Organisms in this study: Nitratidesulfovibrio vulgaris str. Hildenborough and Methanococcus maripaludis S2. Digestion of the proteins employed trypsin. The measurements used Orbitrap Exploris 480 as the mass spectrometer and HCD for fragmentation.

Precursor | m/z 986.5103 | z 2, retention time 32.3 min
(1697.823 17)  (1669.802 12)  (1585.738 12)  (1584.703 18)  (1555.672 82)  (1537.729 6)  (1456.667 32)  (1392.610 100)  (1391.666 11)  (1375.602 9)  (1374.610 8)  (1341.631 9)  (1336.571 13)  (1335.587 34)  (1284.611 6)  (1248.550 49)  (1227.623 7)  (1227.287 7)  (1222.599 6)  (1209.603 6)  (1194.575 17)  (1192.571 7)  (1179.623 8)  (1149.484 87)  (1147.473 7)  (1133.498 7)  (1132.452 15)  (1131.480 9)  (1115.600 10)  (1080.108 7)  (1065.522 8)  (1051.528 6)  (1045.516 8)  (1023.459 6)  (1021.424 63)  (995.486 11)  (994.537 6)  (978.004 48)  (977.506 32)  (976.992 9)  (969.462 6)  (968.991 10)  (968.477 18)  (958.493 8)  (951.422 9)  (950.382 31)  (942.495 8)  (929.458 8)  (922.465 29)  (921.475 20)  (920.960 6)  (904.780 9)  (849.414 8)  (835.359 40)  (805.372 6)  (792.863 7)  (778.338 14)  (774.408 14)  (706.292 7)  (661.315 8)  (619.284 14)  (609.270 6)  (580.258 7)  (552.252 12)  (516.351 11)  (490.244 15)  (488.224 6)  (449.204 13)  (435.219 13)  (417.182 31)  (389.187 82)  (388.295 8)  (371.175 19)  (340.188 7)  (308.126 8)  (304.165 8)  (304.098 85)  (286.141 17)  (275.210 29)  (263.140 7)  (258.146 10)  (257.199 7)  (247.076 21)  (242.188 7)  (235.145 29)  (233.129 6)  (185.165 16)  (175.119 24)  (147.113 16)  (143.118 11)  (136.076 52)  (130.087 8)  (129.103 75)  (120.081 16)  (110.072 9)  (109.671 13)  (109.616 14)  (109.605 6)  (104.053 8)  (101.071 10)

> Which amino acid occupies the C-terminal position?
K, lysine.

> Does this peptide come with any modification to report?
No, nothing to report.

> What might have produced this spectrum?
RFMPELFGSEFDQIKK
Posterior probability: 99%
Close rivals: n/a

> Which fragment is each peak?
y1-H2O = 129.10 | p-NH3++ = 978.00 | p-H2O++ = 977.51 | b12 = 1456.67 | y2 = 275.21 | b7 = 921.48 | b13 = 1584.70 | b14 = 1697.82 | b10 = 1194.58 | y1 = 147.11 | imm(F) = 120.08 | b6 = 774.41 | b3 = 435.22 | a14 = 1669.80 | y4 = 516.35 | imm(Q) = 101.07 | b11 = 1341.63 | y1-NH3 = 130.09 | b5 = 661.32 | b14++ = 849.41 | b9 = 1065.52 | imm(M) = 104.05 | y3 = 388.30 | y2-H2O = 257.20 | b13++ = 792.86 | y9 = 1051.53 | y8 = 994.54
Likely co-fragmented peptide: MDGIYGSVQADSEEWER, charge 2, m/z 986.43; its peaks: y1 = 175.12 | b2 = 247.08 | b3 = 304.10 | y2 = 304.17 | b4 = 417.18 | y3 = 490.24 | y4 = 619.28 | y6 = 835.36 | y8 = 1021.42 | y9 = 1149.48 | y10 = 1248.55 | y11 = 1335.59 | y12 = 1392.61 | y13 = 1555.67